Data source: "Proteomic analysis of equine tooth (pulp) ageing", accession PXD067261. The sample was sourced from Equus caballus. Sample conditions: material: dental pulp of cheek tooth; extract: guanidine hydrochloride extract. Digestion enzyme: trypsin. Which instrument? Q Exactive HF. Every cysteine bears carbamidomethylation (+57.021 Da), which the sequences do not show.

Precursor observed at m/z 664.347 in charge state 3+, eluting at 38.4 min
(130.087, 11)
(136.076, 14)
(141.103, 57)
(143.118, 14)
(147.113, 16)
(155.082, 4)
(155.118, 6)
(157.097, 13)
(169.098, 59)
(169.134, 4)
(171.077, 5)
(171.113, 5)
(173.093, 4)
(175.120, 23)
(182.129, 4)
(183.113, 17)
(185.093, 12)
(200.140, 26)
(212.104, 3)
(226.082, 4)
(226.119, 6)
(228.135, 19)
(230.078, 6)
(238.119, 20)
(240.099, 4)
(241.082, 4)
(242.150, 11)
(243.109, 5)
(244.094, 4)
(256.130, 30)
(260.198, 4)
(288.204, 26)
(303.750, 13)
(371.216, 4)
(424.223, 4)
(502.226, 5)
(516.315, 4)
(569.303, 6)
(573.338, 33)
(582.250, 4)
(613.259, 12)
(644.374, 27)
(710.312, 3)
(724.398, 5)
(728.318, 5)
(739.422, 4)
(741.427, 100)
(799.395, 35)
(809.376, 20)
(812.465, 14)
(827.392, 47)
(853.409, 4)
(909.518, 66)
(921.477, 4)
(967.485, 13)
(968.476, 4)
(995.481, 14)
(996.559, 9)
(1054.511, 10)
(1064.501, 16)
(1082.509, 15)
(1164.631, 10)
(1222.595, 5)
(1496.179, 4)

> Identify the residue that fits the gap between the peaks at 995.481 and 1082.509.
With a residue mass of 87.032, serine (S) matches the gap of 87.028.

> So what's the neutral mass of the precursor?
Using (m/z − 1.00728) × 3, the mass is 1990.019 Da.

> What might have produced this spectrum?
{"EESREPVPASPAPAGVEIR": "99%"}

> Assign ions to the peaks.
y1 +R at 175.120, y2 +I at 288.204, y4 +VE at 516.315, y5 +G at 573.338, y6 +A at 644.374, y7 +P at 741.427, y7^2 at 371.216, y8 +A at 812.465, y9 +P at 909.518, y12 +PAS at 1164.631, b4 at 502.226, b6 +EP at 728.318, b7 +V at 827.392, b9 +PA at 995.481, b10 +S at 1082.509, y7-17 at 724.398, b2-18 at 241.082, b5-18 at 613.259, b6-18 at 710.312, b7-18 at 809.376, b10-18 at 1064.501, a7 at 799.395, a9 at 967.485, PA-28 internal at 141.103, GV internal at 157.097, PA internal at 169.098, SP internal at 185.093, PAG internal at 226.119, AGV internal at 228.135, PAS-18 internal at 238.119, PAS internal at 256.130, PASPA internal at 424.223